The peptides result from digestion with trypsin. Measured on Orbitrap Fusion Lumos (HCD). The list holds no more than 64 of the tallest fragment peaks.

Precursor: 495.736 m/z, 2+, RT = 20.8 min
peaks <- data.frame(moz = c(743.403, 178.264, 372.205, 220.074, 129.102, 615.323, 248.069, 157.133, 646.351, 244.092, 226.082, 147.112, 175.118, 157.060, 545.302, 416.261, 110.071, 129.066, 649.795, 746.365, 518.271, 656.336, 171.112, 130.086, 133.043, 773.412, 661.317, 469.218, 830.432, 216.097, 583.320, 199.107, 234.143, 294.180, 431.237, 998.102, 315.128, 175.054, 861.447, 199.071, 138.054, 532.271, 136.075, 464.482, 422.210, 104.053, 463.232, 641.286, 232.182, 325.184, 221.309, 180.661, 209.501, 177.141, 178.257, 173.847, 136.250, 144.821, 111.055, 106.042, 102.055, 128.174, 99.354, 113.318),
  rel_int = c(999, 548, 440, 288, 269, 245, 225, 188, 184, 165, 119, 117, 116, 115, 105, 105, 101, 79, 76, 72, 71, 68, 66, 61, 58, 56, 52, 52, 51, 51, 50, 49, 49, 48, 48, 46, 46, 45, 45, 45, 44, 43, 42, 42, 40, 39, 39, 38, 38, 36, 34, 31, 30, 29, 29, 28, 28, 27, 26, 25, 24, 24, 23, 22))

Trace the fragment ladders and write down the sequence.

The neutral mass is 989.457 Da for the 2+ precursor at m/z 495.736.

Take water plus a proton (19.018) as the start and read the y series from the C-terminus:
y1 175.118: +156.100 = R
y? 416.261: +241.143 = possibly L/I + Q (order not shown)
y? 545.302: +129.041 = E
y? 646.351: +101.049 = T
y? 743.403: +97.052 = P
y? 830.432: +87.029 = S
Remaining mass between the last y ion and MH+: 160.03 = C(+57.02)

The steps fix C(cam)SPTE{241.143}R, where a mass stands for residues that they leave open.

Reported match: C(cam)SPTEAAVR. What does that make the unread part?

AAV accounts for the 241.143 gap (calc. 241.143).
Whole peptide: calculated 989.460 Da, measured 989.457.

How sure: 99%
Assignments: y7 at 743.403, y7^2 at 372.205, a2 at 220.074, b2 at 248.069, y6 at 646.351, y1 at 175.118, y5 at 545.302, y4 at 416.261, int(AV) at 171.112, a1 at 133.043, y8 at 830.432, int(PT) at 199.107, E immonium at 102.055